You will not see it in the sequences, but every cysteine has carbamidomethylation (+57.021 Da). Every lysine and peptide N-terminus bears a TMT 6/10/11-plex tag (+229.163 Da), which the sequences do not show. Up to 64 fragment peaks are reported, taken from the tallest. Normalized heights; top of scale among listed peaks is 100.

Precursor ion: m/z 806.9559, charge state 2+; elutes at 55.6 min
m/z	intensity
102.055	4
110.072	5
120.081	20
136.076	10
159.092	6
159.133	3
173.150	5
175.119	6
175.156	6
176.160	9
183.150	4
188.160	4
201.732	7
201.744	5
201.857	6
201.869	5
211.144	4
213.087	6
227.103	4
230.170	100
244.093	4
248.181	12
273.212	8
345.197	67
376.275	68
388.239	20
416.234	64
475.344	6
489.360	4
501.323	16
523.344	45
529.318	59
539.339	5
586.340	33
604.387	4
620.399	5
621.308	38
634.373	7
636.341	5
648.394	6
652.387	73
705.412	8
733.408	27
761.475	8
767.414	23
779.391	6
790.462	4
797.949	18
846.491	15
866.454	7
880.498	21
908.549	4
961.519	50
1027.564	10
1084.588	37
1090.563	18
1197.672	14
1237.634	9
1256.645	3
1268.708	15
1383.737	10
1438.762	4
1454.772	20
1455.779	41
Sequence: DALGFLDEFK
Reliability: almost certain
PTMs: only the fixed ones
Formula: C70[13C]8H119N13[15N]2O21
Share of listed intensity explained: 74%
Backbone bonds with an ion: 9 of 9
From protein: Glycosyltransferase family 9 protein (E8L03_13900, A0ABX6NJQ9)
Protein positions: 70-79
Matched peaks: 102.06 [immonium E], 120.08 [immonium F], 230.17 [cleaved tag], 345.20 [b1], 376.28 [y1], 388.24 [a2], 416.23 [b2], 501.32 [a3], 523.34 [y2], 529.32 [b3], 586.34 [b4], 634.37 [y3-H2O], 652.39 [y3], 705.41 [a5], 733.41 [b5], 767.41 [y4], 797.95 [precursor-H2O++], 846.49 [b6], 880.50 [y5], 961.52 [b7], 1027.56 [y6], 1084.59 [y7], 1090.56 [b8], 1197.67 [y8], 1237.63 [b9], 1268.71 [y9]

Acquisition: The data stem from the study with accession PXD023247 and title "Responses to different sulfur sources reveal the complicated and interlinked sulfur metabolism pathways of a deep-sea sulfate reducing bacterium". Organism of origin: Oceanidesulfovibrio marinus. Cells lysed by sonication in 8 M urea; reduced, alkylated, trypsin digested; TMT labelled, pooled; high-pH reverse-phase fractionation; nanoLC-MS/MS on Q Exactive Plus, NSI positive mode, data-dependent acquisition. Experimental condition: run type: fraction series; strain: CS1; material: cells. The proteins underwent trypsin digestion. Instrument = Q Exactive Plus; fragmentation = HCD.